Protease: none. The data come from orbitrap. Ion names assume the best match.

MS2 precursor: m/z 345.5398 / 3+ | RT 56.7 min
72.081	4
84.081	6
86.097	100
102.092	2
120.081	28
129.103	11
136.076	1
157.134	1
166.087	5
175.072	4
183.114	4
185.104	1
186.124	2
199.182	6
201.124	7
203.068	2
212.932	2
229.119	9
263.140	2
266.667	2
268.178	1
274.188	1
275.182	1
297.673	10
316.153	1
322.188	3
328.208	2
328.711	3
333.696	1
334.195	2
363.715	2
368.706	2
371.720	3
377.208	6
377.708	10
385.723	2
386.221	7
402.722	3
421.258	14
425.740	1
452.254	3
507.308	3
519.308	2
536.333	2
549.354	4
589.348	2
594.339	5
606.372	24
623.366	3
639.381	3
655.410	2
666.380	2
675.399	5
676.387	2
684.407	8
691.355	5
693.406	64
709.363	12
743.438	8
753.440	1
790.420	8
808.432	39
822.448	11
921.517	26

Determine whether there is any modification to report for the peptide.
Nope.

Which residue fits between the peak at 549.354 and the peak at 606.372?
Delta = 57.018; match: glycine (G) (residue mass 57.021).

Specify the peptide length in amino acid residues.
9 residues.

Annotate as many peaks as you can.
86.10 imm L/I
693.41 y6
808.43 y7
120.08 imm F
921.52 y8
606.37 y5
421.26 y3
229.12 int. LD
790.42 y7-H2O
201.12 int. LD-CO
84.08 imm K-NH3
199.18 a2
675.40 y6-H2O
72.08 imm V
549.35 y4
175.07 int. DS-CO
452.25 y8-H2O++
186.12 int. GK
676.39 y6-NH3
266.67 y4-NH3++
203.07 int. DS
589.35 y5-NH3
274.19 y2
275.18 y4++
316.15 int. LDS

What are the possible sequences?
ILDSGKFRV
Estimated probability: 99%

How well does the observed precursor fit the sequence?
Error in ppm: +5.3 (calculated m/z 345.5380).